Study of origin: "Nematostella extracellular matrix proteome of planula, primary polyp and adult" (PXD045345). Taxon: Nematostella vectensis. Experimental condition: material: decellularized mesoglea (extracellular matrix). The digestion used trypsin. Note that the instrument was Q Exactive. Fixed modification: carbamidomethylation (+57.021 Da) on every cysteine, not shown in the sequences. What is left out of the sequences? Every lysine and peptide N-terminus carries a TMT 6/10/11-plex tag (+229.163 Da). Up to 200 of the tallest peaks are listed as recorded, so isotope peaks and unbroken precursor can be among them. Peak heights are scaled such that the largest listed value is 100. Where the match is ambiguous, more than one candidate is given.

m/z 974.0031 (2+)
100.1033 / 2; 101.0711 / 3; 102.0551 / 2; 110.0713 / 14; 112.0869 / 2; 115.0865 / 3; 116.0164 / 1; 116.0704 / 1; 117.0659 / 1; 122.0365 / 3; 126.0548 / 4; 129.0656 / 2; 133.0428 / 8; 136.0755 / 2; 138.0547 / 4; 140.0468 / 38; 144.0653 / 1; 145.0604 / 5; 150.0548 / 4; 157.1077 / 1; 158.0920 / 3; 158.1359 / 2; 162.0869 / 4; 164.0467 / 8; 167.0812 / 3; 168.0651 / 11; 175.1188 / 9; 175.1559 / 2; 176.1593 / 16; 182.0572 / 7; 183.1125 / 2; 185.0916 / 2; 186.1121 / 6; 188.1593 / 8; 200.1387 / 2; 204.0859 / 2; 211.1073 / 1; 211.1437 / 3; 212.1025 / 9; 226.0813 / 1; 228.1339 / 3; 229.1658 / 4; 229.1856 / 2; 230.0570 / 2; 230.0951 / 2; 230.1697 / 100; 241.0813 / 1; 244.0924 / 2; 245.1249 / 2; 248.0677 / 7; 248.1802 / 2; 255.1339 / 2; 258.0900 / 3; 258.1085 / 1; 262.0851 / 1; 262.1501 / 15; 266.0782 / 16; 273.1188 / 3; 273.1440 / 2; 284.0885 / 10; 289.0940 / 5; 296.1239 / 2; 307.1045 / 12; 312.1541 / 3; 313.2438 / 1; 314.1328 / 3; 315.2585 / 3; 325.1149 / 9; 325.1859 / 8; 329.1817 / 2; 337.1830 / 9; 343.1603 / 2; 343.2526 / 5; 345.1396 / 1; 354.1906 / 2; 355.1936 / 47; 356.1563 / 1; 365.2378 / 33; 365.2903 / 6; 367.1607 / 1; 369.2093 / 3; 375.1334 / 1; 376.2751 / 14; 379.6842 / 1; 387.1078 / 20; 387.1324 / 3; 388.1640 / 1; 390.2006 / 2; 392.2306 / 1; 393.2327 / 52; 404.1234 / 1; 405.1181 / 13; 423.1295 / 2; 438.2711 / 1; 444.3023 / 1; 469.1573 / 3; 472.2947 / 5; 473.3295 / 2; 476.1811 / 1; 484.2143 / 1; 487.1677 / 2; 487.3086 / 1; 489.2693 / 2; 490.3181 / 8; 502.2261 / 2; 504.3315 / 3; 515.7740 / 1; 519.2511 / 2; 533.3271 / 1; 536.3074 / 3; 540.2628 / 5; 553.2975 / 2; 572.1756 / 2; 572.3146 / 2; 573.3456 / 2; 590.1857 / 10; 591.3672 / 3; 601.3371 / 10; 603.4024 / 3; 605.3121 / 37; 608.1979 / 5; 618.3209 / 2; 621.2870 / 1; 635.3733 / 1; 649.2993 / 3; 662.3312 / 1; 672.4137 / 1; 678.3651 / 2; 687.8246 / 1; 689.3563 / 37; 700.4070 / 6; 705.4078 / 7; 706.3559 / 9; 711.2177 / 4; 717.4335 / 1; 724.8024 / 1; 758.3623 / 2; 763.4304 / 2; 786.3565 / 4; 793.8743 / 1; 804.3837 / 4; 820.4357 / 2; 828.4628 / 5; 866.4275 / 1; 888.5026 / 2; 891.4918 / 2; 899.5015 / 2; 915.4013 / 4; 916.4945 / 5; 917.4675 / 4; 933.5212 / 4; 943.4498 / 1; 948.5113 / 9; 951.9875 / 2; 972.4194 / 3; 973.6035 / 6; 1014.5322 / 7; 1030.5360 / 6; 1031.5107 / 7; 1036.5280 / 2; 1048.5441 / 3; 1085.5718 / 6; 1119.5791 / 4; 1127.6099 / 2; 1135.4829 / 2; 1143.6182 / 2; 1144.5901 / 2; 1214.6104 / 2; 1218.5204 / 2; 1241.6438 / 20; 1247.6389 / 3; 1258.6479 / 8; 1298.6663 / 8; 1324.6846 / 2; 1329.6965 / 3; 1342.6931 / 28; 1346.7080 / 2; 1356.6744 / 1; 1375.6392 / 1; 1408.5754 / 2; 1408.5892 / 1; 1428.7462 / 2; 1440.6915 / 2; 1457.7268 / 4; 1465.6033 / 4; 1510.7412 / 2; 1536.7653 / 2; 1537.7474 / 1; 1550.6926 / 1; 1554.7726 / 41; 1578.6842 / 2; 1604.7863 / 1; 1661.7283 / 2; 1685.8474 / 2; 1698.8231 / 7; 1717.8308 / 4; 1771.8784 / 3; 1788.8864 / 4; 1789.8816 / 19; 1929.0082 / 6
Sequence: YPDTPINIDAVQESR 99%
Mods: only the fixed ones
Molecular formula: C82[13C]4H136N21[15N]O29
Matched intensity: 42%
Bond coverage: 13 of 14
Measured neutral mass: 1945.992 Da
Ion assignments: 101.0711 imm(Q); 102.0551 imm(E); 112.0869 imm(R-17); 136.0755 imm(Y); 157.1077 y1-18; 158.0920 y1-17; 175.1188 y1; 230.1697 cleaved tag; 245.1249 y2-17; 262.1501 y2; 296.1239 internal-PDT-18; 314.1328 internal-PDT; 325.1859 internal-PIN; 343.1603 internal-NID; 345.1396 internal-QES; 365.2378 a1; 393.2327 b1; 438.2711 internal-PINI; 502.2261 y4-17; 519.2511 y4; 553.2975 internal-PINID; 605.3121 b3; 618.3209 y5; 678.3651 a4; 689.3563 y6; 706.3559 b4; 804.3837 y7; 888.5026 a6; 916.4945 b6; 917.4675 y8; 1030.5360 b7; 1031.5107 y9; 1143.6182 b8; 1144.5901 y10; 1241.6438 y11; 1258.6479 b9; 1324.6846 y12-18; 1329.6965 b10; 1342.6931 y12; 1428.7462 b11; 1440.6915 y13-17; 1457.7268 y13; 1536.7653 y14-18; 1537.7474 y14-17; 1554.7726 y14; 1685.8474 b13